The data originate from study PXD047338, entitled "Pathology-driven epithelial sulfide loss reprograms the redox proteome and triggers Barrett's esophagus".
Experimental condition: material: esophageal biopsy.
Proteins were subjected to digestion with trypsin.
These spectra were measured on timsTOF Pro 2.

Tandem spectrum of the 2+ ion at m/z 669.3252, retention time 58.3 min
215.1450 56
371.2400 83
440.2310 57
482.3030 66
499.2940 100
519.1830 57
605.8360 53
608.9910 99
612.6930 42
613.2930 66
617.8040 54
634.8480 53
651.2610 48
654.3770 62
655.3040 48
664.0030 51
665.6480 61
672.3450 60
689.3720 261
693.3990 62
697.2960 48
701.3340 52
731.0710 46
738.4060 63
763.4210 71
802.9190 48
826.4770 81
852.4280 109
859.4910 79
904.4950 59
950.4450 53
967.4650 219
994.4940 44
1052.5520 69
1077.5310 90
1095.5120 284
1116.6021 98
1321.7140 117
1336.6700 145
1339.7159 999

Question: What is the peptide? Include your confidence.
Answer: IEQDYW[Trp->Kynurenin]QVPR (strong)

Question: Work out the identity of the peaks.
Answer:
mz,ion
1095.51,y8
689.37,y5
967.47,y7
852.43,y6
499.29,y4
1077.53,y8-18
371.24,y3
672.35,y5-17
950.45,y7-17